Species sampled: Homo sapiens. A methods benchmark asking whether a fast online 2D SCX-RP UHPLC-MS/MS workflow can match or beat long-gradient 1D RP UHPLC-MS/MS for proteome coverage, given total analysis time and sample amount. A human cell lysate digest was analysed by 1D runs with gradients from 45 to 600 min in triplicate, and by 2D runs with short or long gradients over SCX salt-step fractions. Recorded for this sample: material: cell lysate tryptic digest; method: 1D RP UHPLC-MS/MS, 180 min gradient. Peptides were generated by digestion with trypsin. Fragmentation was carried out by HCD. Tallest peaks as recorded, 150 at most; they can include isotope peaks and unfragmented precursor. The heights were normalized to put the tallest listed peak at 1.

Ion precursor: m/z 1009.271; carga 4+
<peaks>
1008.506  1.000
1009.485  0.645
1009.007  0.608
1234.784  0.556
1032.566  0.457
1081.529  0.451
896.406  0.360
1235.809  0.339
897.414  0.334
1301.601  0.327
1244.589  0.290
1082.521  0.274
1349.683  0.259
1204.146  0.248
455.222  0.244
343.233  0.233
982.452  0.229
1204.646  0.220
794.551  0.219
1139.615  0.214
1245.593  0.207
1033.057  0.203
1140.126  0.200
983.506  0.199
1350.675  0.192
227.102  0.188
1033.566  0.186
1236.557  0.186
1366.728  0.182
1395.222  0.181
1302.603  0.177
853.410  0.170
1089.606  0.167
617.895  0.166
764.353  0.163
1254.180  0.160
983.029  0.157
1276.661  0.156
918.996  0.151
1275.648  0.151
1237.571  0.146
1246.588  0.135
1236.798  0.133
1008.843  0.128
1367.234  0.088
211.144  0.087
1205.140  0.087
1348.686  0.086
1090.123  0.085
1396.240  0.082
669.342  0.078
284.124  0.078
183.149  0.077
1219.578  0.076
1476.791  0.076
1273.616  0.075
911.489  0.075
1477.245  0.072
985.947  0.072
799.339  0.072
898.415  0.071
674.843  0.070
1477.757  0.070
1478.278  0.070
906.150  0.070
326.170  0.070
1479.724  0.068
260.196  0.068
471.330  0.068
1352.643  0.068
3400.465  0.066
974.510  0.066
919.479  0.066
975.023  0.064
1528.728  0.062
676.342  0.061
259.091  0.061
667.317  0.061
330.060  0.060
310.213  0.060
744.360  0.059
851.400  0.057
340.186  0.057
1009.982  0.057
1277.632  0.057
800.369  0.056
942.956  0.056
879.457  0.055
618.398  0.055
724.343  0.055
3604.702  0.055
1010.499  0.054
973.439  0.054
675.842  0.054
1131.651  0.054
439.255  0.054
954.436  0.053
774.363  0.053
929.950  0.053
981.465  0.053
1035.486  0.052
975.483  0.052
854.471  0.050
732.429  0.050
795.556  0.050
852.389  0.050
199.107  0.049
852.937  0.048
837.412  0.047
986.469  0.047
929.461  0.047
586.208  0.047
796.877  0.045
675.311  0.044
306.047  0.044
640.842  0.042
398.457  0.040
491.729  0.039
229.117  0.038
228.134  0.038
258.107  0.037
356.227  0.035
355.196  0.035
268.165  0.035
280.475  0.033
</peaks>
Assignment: KYYPTAEEVYGPEVETIVQEEDTQPLTEPIIKPVK via the M+1 peak
Match probability: 90%
Mods: none | Monoisotopic mass: 4032.0507 Da | Intensity explained: 44% | Bonds covered: 17 of 34 | Species: Homo sapiens | Measured neutral mass: 4033.055 Da (M+1 peak) | Residues whose order the peaks leave open: K1-Y3, P4-E7, P12-E13, T16-I17, E21-Q24, P25-E28, P29-I31, P33-K35
Fragment ions:
m/z 1234.784: y11+
m/z 1032.566: y18++
m/z 1081.529: b9+
m/z 1301.601: b11+
m/z 1244.589: b10+
m/z 1204.146: y21++
m/z 455.222: b3+
m/z 343.233: y3+
m/z 982.452: b8+
m/z 1204.646: y21++ isotope
m/z 794.551: y7+
m/z 1139.615: y20++
m/z 1245.593: b10+ isotope
m/z 1140.126: y20++ isotope
m/z 227.102: PE internal
m/z 1366.728: y24++
m/z 1395.222: y25++
m/z 1302.603: b11+ isotope
m/z 853.410: b7+
m/z 617.895: y11++
m/z 764.353: b13++
m/z 983.029: y17++
m/z 918.996: y16++
m/z 1246.588: b10+ 2nd isotope
m/z 1367.234: y24++ isotope
m/z 211.144: PL internal
m/z 1205.140: y21++ 2nd isotope
m/z 669.342: PEVETI internal
m/z 284.124: GPE internal
m/z 183.149: PL-CO internal
m/z 1219.578: b21-NH3++
m/z 1476.791: y26++
m/z 1273.616: a11+
m/z 911.489: y24+++
m/z 326.170: PEV internal
m/z 471.330: y4+
m/z 974.510: y17-NH3++
m/z 259.091: EE internal
m/z 340.186: EPI internal
m/z 618.398: y11++ isotope
m/z 854.471: y15++
m/z 795.556: y7+ isotope
m/z 199.107: PT internal
m/z 491.729: b8++
m/z 229.117: EV internal
m/z 228.134: VQ internal
m/z 258.107: QE internal